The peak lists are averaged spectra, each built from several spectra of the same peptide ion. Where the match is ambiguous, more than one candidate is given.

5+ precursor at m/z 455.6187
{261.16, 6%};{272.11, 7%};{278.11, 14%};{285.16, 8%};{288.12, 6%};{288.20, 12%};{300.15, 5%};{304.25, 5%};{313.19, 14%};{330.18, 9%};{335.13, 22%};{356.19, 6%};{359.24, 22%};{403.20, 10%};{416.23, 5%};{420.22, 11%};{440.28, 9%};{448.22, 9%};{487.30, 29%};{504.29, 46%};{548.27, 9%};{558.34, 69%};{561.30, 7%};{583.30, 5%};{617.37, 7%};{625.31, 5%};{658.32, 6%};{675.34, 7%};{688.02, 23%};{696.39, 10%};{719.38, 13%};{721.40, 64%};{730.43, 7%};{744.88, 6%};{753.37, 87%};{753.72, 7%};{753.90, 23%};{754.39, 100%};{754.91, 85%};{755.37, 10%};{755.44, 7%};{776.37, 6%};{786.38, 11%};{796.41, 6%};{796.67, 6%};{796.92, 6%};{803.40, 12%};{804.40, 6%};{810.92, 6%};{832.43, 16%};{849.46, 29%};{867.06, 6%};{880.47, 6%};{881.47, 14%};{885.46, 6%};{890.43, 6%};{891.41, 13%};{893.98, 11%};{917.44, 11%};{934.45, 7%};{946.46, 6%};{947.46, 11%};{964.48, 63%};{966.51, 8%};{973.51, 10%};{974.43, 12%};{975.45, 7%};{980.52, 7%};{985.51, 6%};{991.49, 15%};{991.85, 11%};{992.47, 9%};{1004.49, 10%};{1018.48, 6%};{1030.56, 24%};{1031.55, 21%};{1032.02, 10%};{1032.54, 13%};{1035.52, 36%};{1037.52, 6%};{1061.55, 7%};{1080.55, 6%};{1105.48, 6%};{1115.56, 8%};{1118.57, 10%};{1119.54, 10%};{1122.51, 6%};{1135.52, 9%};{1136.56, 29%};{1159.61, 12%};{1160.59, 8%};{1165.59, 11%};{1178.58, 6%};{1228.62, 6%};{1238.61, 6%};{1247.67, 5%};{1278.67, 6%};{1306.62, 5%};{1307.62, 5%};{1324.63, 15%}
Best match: YNGILNQM(ox)GMTADQYAQALR [possible, 55%] or YNGILNQMGM(ox)TADQYAQALR [possible, 40%]
Same sequence; the site is what is uncertain.
Peak identities under the best match: [(288.20, "y2"), (359.24, "y3"), (487.30, "y4"), (558.34, "y5"), (721.40, "y6"), (849.46, "y7"), (964.48, "y8"), (1035.52, "y9"), (1136.56, "y10"), (1324.63, "y12"), (278.11, "b2"), (335.13, "b3"), (448.22, "b4"), (561.30, "b5"), (675.34, "b6"), (803.40, "b7"), (832.43, "y7-NH3"), (947.46, "y8-NH3"), (1018.48, "y9-NH3"), (1118.57, "y10-H2O"), (1119.54, "y10-NH3"), (625.31, "y11-H2O++"), (1306.62, "y12-H2O"), (1307.62, "y12-NH3"), (658.32, "b6-NH3"), (786.38, "b7-NH3"), (420.22, "a4"), (285.16, "int. NGI"), (288.12, "int. TAD"), (313.19, "int. QAL"), (356.19, "int. LNQ"), (804.40, "b7 isotope")]

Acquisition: The material is from Escherichia coli. Fragmentation was carried out by HCD.